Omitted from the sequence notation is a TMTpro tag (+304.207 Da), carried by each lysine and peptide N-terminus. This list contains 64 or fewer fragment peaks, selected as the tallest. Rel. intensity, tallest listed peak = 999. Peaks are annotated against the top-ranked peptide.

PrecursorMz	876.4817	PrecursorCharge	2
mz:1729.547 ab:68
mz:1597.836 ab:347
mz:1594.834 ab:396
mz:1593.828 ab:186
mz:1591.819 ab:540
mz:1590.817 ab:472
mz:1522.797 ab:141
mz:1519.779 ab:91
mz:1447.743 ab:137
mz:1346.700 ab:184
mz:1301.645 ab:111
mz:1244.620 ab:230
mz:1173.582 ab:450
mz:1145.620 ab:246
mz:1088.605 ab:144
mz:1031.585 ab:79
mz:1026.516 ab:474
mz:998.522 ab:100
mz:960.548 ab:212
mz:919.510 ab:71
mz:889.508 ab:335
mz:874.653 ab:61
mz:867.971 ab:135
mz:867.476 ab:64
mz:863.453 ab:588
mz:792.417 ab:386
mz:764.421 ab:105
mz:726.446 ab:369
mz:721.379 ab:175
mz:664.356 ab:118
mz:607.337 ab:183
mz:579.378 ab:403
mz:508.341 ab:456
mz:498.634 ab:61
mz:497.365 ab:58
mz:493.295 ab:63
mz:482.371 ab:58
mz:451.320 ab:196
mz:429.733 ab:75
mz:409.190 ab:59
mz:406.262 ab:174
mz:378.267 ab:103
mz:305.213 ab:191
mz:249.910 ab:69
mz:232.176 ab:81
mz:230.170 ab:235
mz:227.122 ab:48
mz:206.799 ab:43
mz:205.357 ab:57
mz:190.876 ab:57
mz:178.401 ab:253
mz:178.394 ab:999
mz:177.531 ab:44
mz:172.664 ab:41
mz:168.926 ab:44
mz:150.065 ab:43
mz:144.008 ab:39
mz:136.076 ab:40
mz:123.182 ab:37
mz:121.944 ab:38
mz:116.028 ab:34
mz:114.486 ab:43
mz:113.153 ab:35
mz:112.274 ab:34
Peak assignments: 451.320 -> y1 +K, 508.341 -> y2 +G, 579.378 -> y3 +A, 726.446 -> y4 +F, 889.508 -> y5 +Y, 960.548 -> y6 +A, 1031.585 -> y7 +A, 1088.605 -> y8 +G, 1145.620 -> y9 +G, 1346.700 -> y11 +SN, 406.262 -> b1 +T, 493.295 -> b2 +S, 607.337 -> b3 +N, 664.356 -> b4 +G, 721.379 -> b5 +G, 792.417 -> b6 +A, 863.453 -> b7 +A, 1026.516 -> b8 +Y, 1173.582 -> b9 +F, 1244.620 -> b10 +A, 1301.645 -> b11 +G, 378.267 -> a1, 764.421 -> a6, 998.522 -> a8, 867.476 -> prec-H2O(2+), 867.971 -> prec-NH3(2+), 136.076 -> immonium Y, 305.213 -> intact tag
Sequences that fit:
  TSNGGAAYFAGK | secure
Mods: only the fixed ones; Elemental formula: C66[13C]14H124N16[15N]4O23; Calculated monoisotopic mass: 1750.9499 Da; Mass error: -0.6 ppm; Intensity explained: 55%; Bond coverage: 11 of 11; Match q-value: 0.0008; From protein: Fructose-bisphosphate aldolase (FBA1, P14540); Protein positions: 62-73; Measured neutral mass: 1750.949 Da; Residues the ladder does not order: none

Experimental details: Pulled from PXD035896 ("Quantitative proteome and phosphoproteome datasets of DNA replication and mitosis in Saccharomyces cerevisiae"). The material is from Saccharomyces cerevisiae. Sample details: strain: W303; material: cells; genotype: wild type; medium: YEPD (yeast extract, peptone, glucose); method: TMT isobaric labelling. Proteolysis was carried out with trypsin. Precursors were fragmented using HCD.